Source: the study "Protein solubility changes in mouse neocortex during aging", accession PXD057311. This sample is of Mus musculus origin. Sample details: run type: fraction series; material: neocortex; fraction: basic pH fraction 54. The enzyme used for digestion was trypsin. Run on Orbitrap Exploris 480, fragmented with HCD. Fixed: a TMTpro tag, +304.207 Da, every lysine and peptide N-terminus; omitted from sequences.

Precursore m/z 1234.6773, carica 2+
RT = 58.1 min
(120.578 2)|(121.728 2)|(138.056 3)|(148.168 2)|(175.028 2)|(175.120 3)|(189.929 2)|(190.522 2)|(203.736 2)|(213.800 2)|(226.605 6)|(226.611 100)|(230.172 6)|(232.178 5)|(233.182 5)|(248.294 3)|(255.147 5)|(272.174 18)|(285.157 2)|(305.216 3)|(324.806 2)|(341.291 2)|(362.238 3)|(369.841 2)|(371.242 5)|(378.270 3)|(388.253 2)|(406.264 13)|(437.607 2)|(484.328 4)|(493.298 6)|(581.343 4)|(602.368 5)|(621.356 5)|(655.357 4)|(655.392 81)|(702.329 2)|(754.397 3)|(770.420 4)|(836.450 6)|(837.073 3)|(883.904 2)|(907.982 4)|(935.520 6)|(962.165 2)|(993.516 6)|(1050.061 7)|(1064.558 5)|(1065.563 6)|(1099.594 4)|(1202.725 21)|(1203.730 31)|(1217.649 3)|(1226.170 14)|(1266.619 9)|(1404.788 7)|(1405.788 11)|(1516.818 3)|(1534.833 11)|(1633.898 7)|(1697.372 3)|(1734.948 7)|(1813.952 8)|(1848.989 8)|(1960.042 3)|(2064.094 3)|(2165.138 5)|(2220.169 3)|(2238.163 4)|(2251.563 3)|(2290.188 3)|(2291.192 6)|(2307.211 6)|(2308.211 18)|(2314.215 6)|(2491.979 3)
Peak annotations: y6+ at 655.392, y8+ isotope at 1203.730, y8+ at 1202.725, y2+ at 272.174, p-NH3++ at 1226.170, b1+ at 406.264, y10+ isotope at 1405.788, b9+ at 1266.619, b11+ at 1813.952, y10+ at 1404.788, b5+ at 836.450, b2+ at 493.298, b7+ isotope at 1065.563, b6+ at 935.520, y2-NH3+ at 255.147, y3+ at 371.242, b3+ at 621.356, b7+ at 1064.558, y7+ at 770.420, y5-NH3+ at 581.343, y4+ at 484.328, whole tag at 305.216, y1+ at 175.120, a1+ at 378.270, int. GNL at 285.157
Proposed peptide: TSQNTVESDKDGNLVPR, probability 99%
Elemental formula: C91[13C]14H176N26[15N]4O37
Calculated monoisotopic mass: 2467.3164 Da
Error: +9.6 ppm
Explained intensity: 48%
Bonds covered: 13 of 16